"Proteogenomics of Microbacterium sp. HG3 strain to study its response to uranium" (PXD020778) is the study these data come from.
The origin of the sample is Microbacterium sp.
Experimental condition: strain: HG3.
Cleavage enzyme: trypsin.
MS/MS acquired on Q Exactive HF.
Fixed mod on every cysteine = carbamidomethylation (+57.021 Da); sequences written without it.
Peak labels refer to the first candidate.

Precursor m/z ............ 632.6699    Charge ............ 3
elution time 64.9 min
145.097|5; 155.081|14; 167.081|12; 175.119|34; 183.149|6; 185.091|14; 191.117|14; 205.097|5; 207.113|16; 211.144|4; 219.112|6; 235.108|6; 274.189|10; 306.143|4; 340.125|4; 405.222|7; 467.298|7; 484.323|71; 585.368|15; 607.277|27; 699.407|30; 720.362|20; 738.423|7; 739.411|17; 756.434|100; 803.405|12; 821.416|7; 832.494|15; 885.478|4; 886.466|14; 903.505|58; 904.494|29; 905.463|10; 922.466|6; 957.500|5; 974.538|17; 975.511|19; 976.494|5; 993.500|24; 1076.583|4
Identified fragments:
* 756.43 = y7
* 484.32 = y4
* 903.51 = y8
* 175.12 = y1
* 699.41 = y6
* 607.28 = b6
* 993.50 = b10
* 720.36 = b7
* 974.54 = y9
* 739.41 = y7-NH3
* 585.37 = y5
* 886.47 = y8-NH3
* 191.12 = AF-CO internal
* 155.08 = b2
* 803.41 = b8-H2O
* 274.19 = y2
* 405.22 = b4
* 467.30 = y4-NH3
* 738.42 = y7-H2O
* 821.42 = b8
* 922.47 = b9
* 219.11 = AF internal
* 183.15 = PL-CO internal
* 205.10 = FG internal
* 957.50 = y9-NH3
* 340.13 = HSD internal
* 211.14 = PL internal
* 885.48 = y8-H2O
Peptide call: PGIHSDITTAFGNTPLVR
Est. probability: 0.99
Molecular formula: C84H134N24O26
Explained intensity: 80%
Bonds covered: 13 of 17
Neutral mass: 1894.988 Da
Order not shown by the fragments: P1-G2, I3-H4, S5-D6, P15-L16